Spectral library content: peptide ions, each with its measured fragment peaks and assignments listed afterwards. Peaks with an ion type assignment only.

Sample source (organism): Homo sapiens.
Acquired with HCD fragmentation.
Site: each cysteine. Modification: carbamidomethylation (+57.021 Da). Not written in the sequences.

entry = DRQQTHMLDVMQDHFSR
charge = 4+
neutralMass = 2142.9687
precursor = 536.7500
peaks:
> 110.072[57%] <immonium H>
> 120.081[10%] <immonium F>
> 175.120[15%] <y1>
> 262.151[17%] <y2>
> 273.643[29%] <y4++>
> 360.159[10%] <int. MLD>
> 383.684[54%] <b6++>
> 409.221[46%] <y3>
> 449.204[22%] <b7++>
> 460.707[14%] <y7++>
> 505.746[18%] <b8++>
> 507.994[19%] <y16++++>
> 510.243[12%] <y8++>
> 528.255[17%] <b4>
> 532.495[32%] <precursor-NH3++++>
> 532.748[15%] <precursor-NH3++++ 13C>
> 546.280[37%] <y4>
> 563.260[100%] <b9++>
> 567.756[22%] <y9++>
> 601.305[10%] <a5>
> 611.292[13%] <b5-H2O>
> 612.794[39%] <b10++>
> 624.299[34%] <y10++>
> 629.301[36%] <b5>
> 661.306[32%] <y5>
> 678.322[10%] <b11++>
> 689.818[21%] <y11++>
> 766.365[19%] <b6>
> 772.344[9%] <y6-NH3>
> 789.364[29%] <y6>
> 920.404[22%] <y7>
> 1134.505[10%] <y9>
//
Reliability: 99%